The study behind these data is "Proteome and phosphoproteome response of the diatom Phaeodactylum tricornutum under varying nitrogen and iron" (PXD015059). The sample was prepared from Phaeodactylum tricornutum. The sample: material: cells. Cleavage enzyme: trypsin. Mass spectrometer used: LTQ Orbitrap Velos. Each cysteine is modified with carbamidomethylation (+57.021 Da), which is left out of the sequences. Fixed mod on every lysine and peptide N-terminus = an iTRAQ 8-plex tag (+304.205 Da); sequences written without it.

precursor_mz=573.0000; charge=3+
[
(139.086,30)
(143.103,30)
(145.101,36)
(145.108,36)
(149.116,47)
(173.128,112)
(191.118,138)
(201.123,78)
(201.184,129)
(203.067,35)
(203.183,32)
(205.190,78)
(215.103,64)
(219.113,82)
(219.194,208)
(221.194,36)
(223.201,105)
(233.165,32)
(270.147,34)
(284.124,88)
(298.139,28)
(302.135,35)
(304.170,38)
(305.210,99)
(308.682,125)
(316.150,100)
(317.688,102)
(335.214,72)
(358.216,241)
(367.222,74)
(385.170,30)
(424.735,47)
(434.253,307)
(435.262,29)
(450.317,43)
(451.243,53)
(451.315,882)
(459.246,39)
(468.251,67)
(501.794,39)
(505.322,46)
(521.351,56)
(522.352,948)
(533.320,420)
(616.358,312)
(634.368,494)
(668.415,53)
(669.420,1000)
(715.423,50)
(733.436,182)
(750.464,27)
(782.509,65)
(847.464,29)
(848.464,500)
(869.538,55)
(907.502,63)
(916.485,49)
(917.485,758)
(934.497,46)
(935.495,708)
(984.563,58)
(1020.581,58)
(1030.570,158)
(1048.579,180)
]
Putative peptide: EVTVDSIFAK - very strong
Elemental formula: C64[13C]14H129N17[15N]2O23 | Error: -8.0 ppm | Share of listed intensity explained: 80% | Source protein: 60S ribosomal protein L3 (PHATR_13361, B5Y405) | Neutral mass: 1715.978 Da | Order not shown by the fragments: none
Assigned peaks:
- 173.128: VT-CO internal
- 191.118: FA-CO internal
- 201.123: VT internal
- 203.067: DS internal
- 215.103: VD internal
- 219.113: FA internal
- 284.124: VDS-H2O internal
- 298.139: TVD-H2O internal
- 302.135: VDS internal
- 305.210: cleaved tag
- 316.150: TVD internal
- 335.214: y3²⁺
- 434.253: b1
- 451.315: y1
- 505.322: a2
- 522.352: y2
- 533.320: b2
- 616.358: b3-H2O
- 634.368: b3
- 669.420: y3
- 715.423: b4-H2O
- 733.436: b4
- 782.509: y4
- 848.464: b5
- 869.538: y5
- 907.502: a6
- 917.485: b6-H2O
- 935.495: b6
- 984.563: y6
- 1020.581: a7
- 1030.570: b7-H2O
- 1048.579: b7